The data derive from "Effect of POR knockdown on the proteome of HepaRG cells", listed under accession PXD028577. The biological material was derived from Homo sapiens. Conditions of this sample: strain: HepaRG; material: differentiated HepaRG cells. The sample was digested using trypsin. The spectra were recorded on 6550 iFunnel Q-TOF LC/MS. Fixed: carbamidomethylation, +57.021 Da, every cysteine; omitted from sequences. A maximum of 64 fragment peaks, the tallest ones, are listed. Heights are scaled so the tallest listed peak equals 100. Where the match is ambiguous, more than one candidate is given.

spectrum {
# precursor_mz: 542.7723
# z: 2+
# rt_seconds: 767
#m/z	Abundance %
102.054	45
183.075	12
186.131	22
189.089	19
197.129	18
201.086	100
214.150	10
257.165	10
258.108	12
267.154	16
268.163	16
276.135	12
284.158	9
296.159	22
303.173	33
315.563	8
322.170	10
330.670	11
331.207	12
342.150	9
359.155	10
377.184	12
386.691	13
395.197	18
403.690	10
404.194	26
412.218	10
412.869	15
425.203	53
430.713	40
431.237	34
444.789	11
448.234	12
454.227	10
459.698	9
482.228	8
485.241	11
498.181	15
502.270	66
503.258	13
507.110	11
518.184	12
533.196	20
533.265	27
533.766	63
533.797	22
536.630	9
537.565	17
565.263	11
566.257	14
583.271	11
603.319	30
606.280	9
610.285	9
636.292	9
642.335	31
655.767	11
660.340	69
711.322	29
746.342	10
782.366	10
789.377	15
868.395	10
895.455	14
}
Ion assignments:
303.173 y2
431.237 y3
502.270 y4
603.319 y5
660.340 y6
330.670 y6^2
789.377 y7
395.197 y7^2
430.713 y8^2
296.159 b3
425.203 b4
482.228 b5
583.271 b6
782.366 b8
485.241 y4-NH3
642.335 y6-H2O
565.263 b6-H2O
636.292 b7-H2O
197.129 a2
268.163 a3
454.227 a5
533.766 p-H2O^2
183.075 int(AE-H2O)
201.086 int(AE)
258.108 int(AEG)
359.155 int(AEGT)
102.054 immonium E
Peptide call: [Gln->pyro-Glu]-QLAEGTAQQR
Estimated confidence: 0.99
Mods: cyclisation to pyroglutamate on the N-terminus
Monoisotopic mass: 1083.5309 Da
Cleavages seen: 7 of 9
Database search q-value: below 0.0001